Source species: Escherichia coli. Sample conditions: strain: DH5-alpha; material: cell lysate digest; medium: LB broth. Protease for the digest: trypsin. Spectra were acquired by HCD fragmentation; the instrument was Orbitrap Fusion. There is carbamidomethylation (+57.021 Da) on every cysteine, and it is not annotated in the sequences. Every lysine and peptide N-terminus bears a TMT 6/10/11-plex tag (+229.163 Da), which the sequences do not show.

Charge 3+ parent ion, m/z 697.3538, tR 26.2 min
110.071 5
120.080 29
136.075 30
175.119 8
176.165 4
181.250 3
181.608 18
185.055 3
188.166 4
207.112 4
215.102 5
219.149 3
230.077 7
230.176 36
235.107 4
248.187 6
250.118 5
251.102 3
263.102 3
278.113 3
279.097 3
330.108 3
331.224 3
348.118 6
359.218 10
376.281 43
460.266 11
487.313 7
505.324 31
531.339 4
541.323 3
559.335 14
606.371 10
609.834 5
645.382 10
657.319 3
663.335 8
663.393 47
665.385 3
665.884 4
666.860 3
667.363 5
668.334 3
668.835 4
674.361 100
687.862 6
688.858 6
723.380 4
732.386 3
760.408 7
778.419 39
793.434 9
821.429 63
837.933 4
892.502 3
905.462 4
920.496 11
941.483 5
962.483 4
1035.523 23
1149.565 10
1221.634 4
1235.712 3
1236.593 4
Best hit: ETVDFVDNYDGTEK
ID confidence: 0.99
Mods: only the fixed ones | Molecular formula: C86[13C]8H142N18[15N]2O33 | Calculated mass: 2089.0257 Da | Precursor mass error: +6.6 ppm | Explained intensity: 74% | Cleavages seen: 13 of 13 | Protein's organism: Escherichia coli | Precursor neutral mass: 2089.040 Da | Residues the ladder does not order: none
Labelled peaks:
  376.281 y_1
  505.324 y_2
  606.371 y_3
  663.393 y_4
  778.419 y_5
  941.483 y_6
  359.218 b_1
  460.266 b_2
  559.335 b_3
  674.361 b_4
  821.429 b_5
  920.496 b_6
  1035.523 b_7
  1149.565 b_8
  487.313 y_2-H2O
  645.382 y_4-H2O
  760.408 y_5-H2O
  541.323 b_3-H2O
  331.224 a_1
  531.339 a_3
  793.434 a_5
  892.502 a_6
  215.102 int(VD)
  230.077 int(DN)
  235.107 int(DF-CO)
  263.102 int(DF)
  279.097 int(YD)
  120.080 imm F
  136.075 imm Y